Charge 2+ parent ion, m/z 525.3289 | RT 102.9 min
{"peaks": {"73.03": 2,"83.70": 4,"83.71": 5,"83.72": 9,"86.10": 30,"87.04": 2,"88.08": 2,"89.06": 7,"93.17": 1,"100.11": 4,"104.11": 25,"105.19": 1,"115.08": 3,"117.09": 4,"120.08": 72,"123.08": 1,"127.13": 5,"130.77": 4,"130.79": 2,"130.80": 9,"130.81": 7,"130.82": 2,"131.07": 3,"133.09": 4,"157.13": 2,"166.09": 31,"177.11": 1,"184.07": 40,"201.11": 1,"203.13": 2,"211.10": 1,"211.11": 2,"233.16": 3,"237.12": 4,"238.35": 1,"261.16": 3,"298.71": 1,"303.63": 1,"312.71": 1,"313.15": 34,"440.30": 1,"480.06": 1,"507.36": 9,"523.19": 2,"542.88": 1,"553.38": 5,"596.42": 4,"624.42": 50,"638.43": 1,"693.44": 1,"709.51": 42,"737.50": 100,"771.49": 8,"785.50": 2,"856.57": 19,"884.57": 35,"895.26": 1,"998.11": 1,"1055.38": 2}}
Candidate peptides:
1) VARLIAIFF: 99%
Modified residues: none | Molecular formula: C53H84N12O10 | Calculated mass: 1048.6433 Da | Matched intensity: 69% | Bonds covered: 5 of 8 | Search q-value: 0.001 | Source protein: Equilibrative nucleobase transporter 1 (SLC43A3, Q8NBI5) | Order not shown by the fragments: V1-L4
Peak labels: 166.09 y1 +F, 313.15 y2 +F, 440.30 b4, 553.38 b5 +I, 624.42 b6 +A, 312.71 b6 2+, 737.50 b7 +I, 884.57 b8 +F, 596.42 a6, 709.51 a7, 856.57 a8, 233.16 int(IF-CO), 261.16 int(IF), 86.10 imm(L/I), 120.08 imm(F)

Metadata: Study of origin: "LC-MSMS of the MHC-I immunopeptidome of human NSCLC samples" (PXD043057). The biological material was derived from Homo sapiens. Experimental condition: material: lung tumor tissue; clinical group: non-small cell lung carcinoma; extract: MHC class I immunoprecipitation (W6/32), eluted peptides. Proteolytic digestion was not part of the sample preparation. Source instrument: orbitrap.